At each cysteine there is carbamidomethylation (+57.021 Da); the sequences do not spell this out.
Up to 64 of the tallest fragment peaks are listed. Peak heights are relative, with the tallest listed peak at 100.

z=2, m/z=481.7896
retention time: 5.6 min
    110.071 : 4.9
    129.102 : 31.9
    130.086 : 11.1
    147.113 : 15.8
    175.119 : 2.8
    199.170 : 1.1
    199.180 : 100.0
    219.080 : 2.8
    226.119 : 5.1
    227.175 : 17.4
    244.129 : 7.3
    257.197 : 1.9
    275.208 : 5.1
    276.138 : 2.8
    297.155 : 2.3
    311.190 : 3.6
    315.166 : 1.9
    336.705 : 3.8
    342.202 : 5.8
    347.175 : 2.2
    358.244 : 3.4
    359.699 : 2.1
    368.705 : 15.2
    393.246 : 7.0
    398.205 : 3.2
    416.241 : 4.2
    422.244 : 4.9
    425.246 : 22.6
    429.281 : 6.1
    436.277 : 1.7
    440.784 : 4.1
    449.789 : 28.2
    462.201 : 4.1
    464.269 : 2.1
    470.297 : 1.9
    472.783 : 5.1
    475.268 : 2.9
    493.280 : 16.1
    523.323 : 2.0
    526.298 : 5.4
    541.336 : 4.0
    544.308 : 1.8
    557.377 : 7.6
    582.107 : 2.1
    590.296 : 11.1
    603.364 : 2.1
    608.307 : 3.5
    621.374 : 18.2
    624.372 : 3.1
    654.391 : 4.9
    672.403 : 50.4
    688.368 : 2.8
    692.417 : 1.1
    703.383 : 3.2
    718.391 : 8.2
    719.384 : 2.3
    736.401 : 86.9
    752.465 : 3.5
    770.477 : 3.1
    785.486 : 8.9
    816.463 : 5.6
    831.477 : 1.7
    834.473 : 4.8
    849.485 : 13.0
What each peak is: 147.11 y1, 275.21 y2, 422.24 y3, 493.28 y4, 621.37 y5, 311.19 y5^2, 736.40 y6, 368.71 y6^2, 849.49 y7, 425.25 y7^2, 227.18 b2, 342.20 b3, 470.30 b4, 541.34 b5, 688.37 b6, 816.46 b7, 129.10 y1-18, 130.09 y1-17, 257.20 y2-18, 358.24 y3-64, 429.28 y4-64, 475.27 y4-18, 557.38 y5-64, 672.40 y6-64, 718.39 y6-18, 336.71 y6-64^2, 359.70 y6-18^2, 785.49 y7-64, 831.48 y7-18, 393.25 y7-64^2, 416.24 y7-18^2, 523.32 b5-18, 624.37 b6-64, 752.47 b7-64, 199.18 a2, 449.79 parent-64^2, 472.78 parent-18^2, 219.08 int(AM[Oxidation]), 244.13 int(DK), 276.14 int(M[Oxidation]K), 315.17 int(DKA), 347.18 int(KAM[Oxidation]), 462.20 int(DKAM[Oxidation])
Proposed peptide: LIDKAM[Oxidation]KK
Assignment confidence: high
Precursor mass error: +1.7 ppm
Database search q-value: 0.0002
Source protein: Mitochondrial fission 1 protein (FIS1, Q9Y3D6)
Taxon: Homo sapiens
Observed mass: 961.565 Da
Order taken from the database: none

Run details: Taxonomy: Homo sapiens. Recorded for this sample: material: right atrium biopsy; clinical group: mitral valve regurgitation; fraction: 1. Digest: trypsin. Mass spectrometer: Q Exactive. Fragmentation method: HCD.